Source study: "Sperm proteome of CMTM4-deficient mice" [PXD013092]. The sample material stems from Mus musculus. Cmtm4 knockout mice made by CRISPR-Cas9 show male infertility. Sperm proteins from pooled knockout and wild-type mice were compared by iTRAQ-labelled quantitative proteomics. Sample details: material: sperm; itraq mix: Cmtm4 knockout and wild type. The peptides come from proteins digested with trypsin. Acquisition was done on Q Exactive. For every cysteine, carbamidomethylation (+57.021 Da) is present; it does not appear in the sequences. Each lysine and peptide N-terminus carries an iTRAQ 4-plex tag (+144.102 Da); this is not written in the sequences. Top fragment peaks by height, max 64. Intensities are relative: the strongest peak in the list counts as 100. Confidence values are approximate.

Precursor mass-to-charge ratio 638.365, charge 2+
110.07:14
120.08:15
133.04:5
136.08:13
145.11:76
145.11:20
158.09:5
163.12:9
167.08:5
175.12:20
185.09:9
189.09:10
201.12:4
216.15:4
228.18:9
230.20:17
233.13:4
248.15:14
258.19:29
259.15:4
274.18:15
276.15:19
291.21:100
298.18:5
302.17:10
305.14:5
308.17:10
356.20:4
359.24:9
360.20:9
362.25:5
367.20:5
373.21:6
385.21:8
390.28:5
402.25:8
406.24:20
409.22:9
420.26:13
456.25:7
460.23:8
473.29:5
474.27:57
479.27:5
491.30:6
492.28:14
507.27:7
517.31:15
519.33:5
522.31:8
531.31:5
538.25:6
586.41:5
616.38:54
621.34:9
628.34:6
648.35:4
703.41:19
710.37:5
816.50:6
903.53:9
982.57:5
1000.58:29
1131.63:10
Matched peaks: 291.21 [y1+ +K], 406.24 [y2+ +D], 519.33 [y3+ +I], 616.38 [y4+ +P], 703.41 [y5+ +S], 816.50 [y6+ +L], 903.53 [y7+ +S], 1000.58 [y8+ +P], 276.15 [b1+ +M], 460.23 [b3+ +PS], 982.57 [y8-H2O+], 492.28 [y8-NH3++], 248.15 [a1+], 298.18 [int. PSL], 385.21 [int. PSLS], 145.11 [whole tag]
Top hit: MPSLSPIDK (confident)
Calculated mass: 1274.7148 Da
Matched intensity: 45%
Bond coverage: 8 of 8
From protein: Unconventional myosin-Ib (Myo1b, P46735)
Location: 860-868
Order not shown by the fragments: none